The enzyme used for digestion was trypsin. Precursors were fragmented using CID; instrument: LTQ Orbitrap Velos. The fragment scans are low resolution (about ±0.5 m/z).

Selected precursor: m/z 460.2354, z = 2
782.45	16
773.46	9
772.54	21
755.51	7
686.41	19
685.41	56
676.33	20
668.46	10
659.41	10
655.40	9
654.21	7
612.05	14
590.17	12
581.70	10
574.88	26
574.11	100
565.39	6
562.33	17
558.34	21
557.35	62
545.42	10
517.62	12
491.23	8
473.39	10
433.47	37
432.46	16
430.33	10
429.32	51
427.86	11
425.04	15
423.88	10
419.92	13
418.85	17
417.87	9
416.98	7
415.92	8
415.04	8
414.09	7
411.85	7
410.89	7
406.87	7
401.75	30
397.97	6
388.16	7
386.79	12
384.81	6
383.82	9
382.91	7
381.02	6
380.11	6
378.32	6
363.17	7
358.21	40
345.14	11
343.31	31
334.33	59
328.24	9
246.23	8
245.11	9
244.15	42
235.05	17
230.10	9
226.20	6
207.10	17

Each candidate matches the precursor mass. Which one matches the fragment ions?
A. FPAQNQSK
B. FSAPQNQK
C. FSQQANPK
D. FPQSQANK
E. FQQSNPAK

Answer: C

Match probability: 0.99
Fragment matches:
207.10  a2+
226.20  y2-H2O+
235.05  b2+
244.15  y2+
343.31  y6++
345.14  b3-H2O+
358.21  y3+
363.17  b3+
386.79  y7++
429.32  y4+
430.33  y4+ isotope
491.23  b4+
557.35  y5+
558.34  y5+ isotope
562.33  b5+
676.33  b6+
685.41  y6+
686.41  y6+ isotope
772.54  y7+